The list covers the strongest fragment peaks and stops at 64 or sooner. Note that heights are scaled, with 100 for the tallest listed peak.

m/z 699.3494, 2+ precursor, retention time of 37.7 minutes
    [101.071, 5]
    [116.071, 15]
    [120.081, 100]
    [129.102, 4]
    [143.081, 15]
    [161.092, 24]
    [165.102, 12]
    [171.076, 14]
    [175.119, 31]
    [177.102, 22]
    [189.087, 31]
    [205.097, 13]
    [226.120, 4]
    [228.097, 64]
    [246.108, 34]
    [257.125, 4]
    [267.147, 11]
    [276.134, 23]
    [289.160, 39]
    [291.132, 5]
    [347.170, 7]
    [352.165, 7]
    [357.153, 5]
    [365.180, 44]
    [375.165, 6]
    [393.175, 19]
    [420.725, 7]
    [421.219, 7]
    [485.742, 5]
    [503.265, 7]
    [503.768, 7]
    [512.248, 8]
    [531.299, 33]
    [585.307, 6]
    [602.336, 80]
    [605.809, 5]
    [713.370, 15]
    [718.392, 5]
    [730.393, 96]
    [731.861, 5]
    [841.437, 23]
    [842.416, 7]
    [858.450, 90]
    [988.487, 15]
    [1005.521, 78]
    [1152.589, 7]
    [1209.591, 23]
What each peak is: 175.12 is y(1) +R, 289.16 is y(2) +N, 531.30 is y(3) +K(+114.04), 602.34 is y(4) +A, 730.39 is y(5) +Q, 858.45 is y(6) +Q, 1005.52 is y(7) +F, 503.27 is y(7)^2, 1152.59 is y(8) +F, 189.09 is b(2) +ST, 246.11 is b(3) +G, 393.18 is b(4) +F, 585.31 is y(4)-17, 713.37 is y(5)-17, 421.22 is y(6)-17^2, 988.49 is y(7)-17, 171.08 is b(2)-18, 228.10 is b(3)-18, 375.17 is b(4)-18, 161.09 is a(2), 365.18 is a(4), 177.10 is internal GF-28, 205.10 is internal GF, 257.13 is internal QQ, 276.13 is internal FQ, 352.17 is internal GFF, 101.07 is imm(Q), 120.08 is imm(F), 503.77 is y(7)^2 M+1
Likeliest peptide: STGFFQQAK(+114.04)NR (almost certain, 99%)
Modified residues: a diglycine remnant of ubiquitin on K9
Precursor error: -0.4 ppm
Intensity explained: 85%
Backbone bonds with an ion: 9 of 10
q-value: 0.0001
From protein: E3 ubiquitin-protein ligase RNF213 (Rnf213, E9Q555)
Organism: Mus musculus
Neutral mass: 1396.684 Da
Order not shown by the fragments: S1-T2

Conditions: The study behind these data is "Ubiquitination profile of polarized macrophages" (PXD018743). The origin of the sample is Mus musculus. Sample details: material: macrophages; treatment: interleukin-4; extract: K-ε-GG ubiquitin remnant peptide enrichment. Peptides were produced with trypsin as the protease. The instrument in this experiment was Q Exactive; ions were fragmented by HCD.